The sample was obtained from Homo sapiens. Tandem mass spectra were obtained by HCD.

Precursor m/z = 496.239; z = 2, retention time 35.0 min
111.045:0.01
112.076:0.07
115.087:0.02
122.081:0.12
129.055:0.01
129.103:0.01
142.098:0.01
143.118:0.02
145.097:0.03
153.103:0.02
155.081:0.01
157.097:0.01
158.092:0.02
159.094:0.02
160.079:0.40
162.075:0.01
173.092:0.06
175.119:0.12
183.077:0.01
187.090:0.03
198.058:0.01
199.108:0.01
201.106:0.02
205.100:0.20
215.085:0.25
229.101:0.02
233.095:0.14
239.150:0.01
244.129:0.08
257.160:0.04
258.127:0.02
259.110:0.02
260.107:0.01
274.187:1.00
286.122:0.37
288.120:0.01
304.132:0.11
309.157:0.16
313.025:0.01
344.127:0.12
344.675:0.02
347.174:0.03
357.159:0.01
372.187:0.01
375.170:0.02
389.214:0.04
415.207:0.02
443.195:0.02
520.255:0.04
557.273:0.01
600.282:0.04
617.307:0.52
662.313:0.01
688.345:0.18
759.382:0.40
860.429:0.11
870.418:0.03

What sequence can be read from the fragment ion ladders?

At charge 2+, a precursor m/z of 496.239 gives a neutral mass of 990.463 Da.

y series, C-terminal end first, starting from the mass of water plus a proton (19.018):
y1 175.119: +156.101 = R
y2 274.187: +99.068 = V
y3 389.214: +115.027 = D
y4 520.255: +131.041 = M
y5 617.307: +97.052 = P
y6 688.345: +71.038 = A
y7 759.382: +71.037 = A
y8 860.429: +101.047 = T
Delta (MH+ - last y): 131.04 = M

Beginning at a proton (1.007), read the b ions from the N-terminus:
b2 233.095: +232.088 = possibly M + T (order not shown)
b3 304.132: +71.037 = A
b4 375.170: +71.038 = A

Peptide matched to the spectrum: MTAAPMDVR, computed mass 990.463 Da.

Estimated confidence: 99%
What each peak is: 145.10 = int TA-CO | 155.08 = int TA-H2O | 158.09 = y_1-NH3 | 173.09 = int TA | 175.12 = y_1 | 201.11 = int PM-CO | 205.10 = a_2 | 215.09 = b_2-H2O | 229.10 = int PM | 233.10 = b_2 | 244.13 = int TAA | 257.16 = y_2-NH3 | 274.19 = y_2 | 286.12 = b_3-H2O | 304.13 = b_3 | 309.16 = y_5^2 | 344.13 = int PMD | 344.68 = y_6^2 | 347.17 = a_4 | 357.16 = b_4-H2O | 372.19 = y_3-NH3 | 375.17 = b_4 | 389.21 = y_3 | 443.20 = int PMDV | 520.26 = y_4 | 600.28 = y_5-NH3 | 617.31 = y_5 | 688.35 = y_6 | 759.38 = y_7 | 860.43 = y_8